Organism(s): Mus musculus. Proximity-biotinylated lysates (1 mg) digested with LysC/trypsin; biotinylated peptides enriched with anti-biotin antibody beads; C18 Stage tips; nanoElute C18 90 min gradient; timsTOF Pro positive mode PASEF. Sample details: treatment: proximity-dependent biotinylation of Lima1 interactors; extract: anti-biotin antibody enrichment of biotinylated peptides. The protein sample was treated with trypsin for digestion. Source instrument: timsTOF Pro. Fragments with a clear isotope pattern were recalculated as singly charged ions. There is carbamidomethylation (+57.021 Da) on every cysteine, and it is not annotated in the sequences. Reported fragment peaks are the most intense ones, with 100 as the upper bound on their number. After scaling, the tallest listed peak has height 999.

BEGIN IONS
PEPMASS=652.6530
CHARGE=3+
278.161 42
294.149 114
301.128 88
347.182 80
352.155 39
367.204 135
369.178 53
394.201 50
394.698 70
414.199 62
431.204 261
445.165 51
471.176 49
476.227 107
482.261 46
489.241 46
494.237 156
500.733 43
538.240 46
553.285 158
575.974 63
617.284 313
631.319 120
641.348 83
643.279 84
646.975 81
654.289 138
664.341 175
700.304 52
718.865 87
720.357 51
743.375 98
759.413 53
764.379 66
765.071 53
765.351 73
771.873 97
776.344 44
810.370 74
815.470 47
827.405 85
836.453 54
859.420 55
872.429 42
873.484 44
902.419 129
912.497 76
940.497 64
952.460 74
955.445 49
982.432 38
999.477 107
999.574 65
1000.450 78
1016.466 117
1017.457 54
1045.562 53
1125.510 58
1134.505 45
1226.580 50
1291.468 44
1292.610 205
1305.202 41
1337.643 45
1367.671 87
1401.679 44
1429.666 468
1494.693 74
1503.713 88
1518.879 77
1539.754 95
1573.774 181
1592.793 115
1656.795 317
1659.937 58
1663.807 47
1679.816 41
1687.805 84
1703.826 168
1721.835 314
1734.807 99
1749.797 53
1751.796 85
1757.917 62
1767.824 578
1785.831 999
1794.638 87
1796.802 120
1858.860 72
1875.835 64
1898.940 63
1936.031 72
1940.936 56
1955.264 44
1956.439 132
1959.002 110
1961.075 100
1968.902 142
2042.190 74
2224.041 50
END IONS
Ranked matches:
1. GIENIHYLNDGLWHM[Oxidation]K, probability 99%
PTMs: oxidation on M15; Calculated monoisotopic mass: 1954.9360 Da; Precursor error: +0.6 ppm; Matched intensity: 51%; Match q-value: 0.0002; Measured neutral mass: 1954.937 Da; Residues whose order the peaks leave open: M15-K16
Annotated peaks:
294.149	y2
301.128	internal-HY
394.201	y6 2+
414.199	b4
431.204	y3
494.237	internal-ENIH
553.285	y4-CH4SO
617.284	y4
631.319	precursor-CH4SO 3+
646.975	precursor-NH3 3+
664.341	b6
771.873	y12 2+
810.370	b7-NH3
827.405	b7
902.419	y7
912.497	a8
940.497	b8
952.460	y8-CH4SO
1016.466	y8
1226.580	b11
1292.610	y10
1429.666	y11
1592.793	y13-CH4SO
1656.795	y13
1721.835	y14-CH4SO
1767.824	y14-H2O
1785.831	y14
1898.940	y15